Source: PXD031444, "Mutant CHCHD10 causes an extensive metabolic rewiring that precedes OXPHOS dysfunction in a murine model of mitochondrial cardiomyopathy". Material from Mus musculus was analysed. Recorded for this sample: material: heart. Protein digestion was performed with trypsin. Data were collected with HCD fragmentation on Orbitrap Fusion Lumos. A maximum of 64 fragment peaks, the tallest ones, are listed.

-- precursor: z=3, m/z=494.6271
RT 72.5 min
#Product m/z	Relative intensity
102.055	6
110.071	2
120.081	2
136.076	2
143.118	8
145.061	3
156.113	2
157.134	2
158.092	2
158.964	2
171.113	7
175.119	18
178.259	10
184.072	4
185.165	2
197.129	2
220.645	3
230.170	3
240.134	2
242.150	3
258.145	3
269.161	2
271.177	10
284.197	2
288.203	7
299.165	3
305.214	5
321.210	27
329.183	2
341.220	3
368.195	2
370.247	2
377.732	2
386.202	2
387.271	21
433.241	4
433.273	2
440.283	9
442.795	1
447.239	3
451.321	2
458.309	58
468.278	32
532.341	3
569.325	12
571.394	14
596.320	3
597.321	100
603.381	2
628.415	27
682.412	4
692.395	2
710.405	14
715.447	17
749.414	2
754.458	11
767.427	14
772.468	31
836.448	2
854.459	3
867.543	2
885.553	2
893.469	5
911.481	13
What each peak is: immonium E 102.055, immonium Y 136.076, internal LG-CO 143.118, internal GS 145.061, y1-NH3 158.092, internal LG 171.113, y1 175.119, internal LGS-H2O 240.134, internal GLA 242.150, internal LGS 258.145, y2-NH3 271.177, internal LAV 284.197, y2 288.203, intact tag 305.214, internal SGLA 329.183, internal GLAV 341.220, y3-NH3 370.247, y8-H2O++ 377.732, y3 387.271, a1 440.283, y4 458.309, b1 468.278, a2 569.325, y5 571.394, b2 597.321, y6 628.415, a3 682.412, b3-H2O 692.395, b3 710.405, y7 715.447, b4-H2O 749.414, y8-H2O 754.458, b4 767.427, y8 772.468, b5-H2O 836.448, b5 854.459, y9-H2O 867.543, y9 885.553, b6-H2O 893.469, b6 911.481
Best match: (tmtpro)-YELGSGLAVLR
Confidence: 0.99
PTMs: a TMTpro tag on the N-terminus
Formula: C61[13C]7H113N15[15N]2O19
Share of listed intensity explained: 85%
Bonds covered: 10 of 10
Protein: Basement membrane-specific heparan sulfate proteoglycan core protein (Hspg2, Q05793)
Location: 3310-3320
Measured neutral mass: 1480.859 Da
Order taken from the database: none